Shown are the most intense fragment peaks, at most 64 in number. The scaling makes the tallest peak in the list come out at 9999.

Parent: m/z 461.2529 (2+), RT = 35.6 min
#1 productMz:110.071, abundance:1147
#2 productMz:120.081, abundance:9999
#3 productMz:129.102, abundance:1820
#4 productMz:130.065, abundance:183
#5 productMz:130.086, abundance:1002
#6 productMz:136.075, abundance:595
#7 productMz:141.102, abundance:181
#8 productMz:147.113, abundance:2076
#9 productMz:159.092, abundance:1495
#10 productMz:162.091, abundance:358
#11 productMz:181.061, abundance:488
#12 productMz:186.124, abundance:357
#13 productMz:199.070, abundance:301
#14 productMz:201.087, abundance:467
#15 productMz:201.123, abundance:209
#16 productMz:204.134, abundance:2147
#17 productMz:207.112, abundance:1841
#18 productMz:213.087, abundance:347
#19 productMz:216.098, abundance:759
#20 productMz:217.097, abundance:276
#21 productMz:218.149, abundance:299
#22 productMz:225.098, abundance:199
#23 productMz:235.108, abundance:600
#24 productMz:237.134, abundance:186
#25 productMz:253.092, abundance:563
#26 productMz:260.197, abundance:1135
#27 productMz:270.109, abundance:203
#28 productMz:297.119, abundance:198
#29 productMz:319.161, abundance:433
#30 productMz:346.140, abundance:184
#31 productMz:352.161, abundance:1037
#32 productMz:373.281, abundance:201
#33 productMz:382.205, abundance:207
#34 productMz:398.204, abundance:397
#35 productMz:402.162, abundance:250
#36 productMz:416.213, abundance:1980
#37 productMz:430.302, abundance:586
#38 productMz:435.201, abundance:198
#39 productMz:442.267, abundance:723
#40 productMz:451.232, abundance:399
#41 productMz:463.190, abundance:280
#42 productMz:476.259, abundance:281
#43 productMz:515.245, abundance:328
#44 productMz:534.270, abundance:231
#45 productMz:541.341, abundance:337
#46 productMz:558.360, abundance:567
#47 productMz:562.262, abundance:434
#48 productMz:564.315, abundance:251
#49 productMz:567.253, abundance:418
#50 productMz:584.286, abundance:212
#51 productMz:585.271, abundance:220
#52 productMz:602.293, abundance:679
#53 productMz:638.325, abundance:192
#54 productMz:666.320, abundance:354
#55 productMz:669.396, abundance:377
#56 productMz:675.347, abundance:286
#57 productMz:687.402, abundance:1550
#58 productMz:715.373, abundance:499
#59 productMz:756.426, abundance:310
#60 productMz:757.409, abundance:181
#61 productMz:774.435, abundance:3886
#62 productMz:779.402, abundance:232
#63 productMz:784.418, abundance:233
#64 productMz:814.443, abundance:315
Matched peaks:
mz,ion
147.113,y1
260.197,y2
373.281,y3
430.302,y4
558.360,y5
687.402,y6
774.435,y7
235.108,b2
129.102,y1-H2O
130.086,y1-NH3
669.396,y6-H2O
756.426,y7-H2O
757.409,y7-NH3
217.097,b2-H2O
346.140,b3-H2O
207.112,a2
402.162,internal SEQG
120.081,imm. F
Plausible peptides:
1. FSEQGLLK: 99%
Mods: none
Elemental formula: C42H68N10O13
Calculated monoisotopic mass: 920.4967 Da
Bonds covered: 7 of 7
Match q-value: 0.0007
Protein match: Receptor-type tyrosine-protein phosphatase zeta (Ptprz1, B9EKR1)
Position in protein: 1276-1283
Order not shown by the fragments: none

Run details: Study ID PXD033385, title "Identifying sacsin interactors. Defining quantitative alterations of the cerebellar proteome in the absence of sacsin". The study's record names Homo sapiens and Mus musculus. Sample details: strain: C57BL/6; material: cerebellum; genotype: wild type; extract: whole tissue lysate (8 M urea); method: Orbitrap Exploris 480. Protein digestion was performed with trypsin. Precursors were fragmented using HCD.